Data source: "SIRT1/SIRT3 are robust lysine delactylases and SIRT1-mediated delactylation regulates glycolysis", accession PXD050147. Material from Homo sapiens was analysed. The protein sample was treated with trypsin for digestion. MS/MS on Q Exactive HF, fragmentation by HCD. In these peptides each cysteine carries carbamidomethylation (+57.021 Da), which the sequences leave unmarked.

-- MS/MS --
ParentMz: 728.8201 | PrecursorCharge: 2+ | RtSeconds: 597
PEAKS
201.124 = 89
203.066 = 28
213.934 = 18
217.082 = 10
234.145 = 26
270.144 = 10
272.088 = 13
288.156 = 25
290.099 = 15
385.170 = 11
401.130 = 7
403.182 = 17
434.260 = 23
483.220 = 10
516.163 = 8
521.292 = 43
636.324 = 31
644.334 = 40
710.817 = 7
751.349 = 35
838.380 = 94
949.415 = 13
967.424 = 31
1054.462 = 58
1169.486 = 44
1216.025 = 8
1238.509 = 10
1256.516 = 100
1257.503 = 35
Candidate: SLSDSESDDSK[+72.0211]SK
How sure: moderate, 75%
Assigned peaks:
m/z 1256.52: y11
m/z 838.38: y7
m/z 201.12: b2
m/z 1054.46: y9
m/z 1169.49: y10
m/z 521.29: y4
m/z 751.35: y6
m/z 967.42: y8
m/z 636.32: y5
m/z 203.07: int(SD)
m/z 234.15: y2
m/z 288.16: b3
m/z 434.26: y3
m/z 403.18: b4
m/z 290.10: int(SDS)
m/z 272.09: int(SDS-H2O)
m/z 949.42: y8-H2O
m/z 385.17: b4-H2O
m/z 217.08: int(SE)
m/z 270.14: b3-H2O
m/z 1238.51: y11-H2O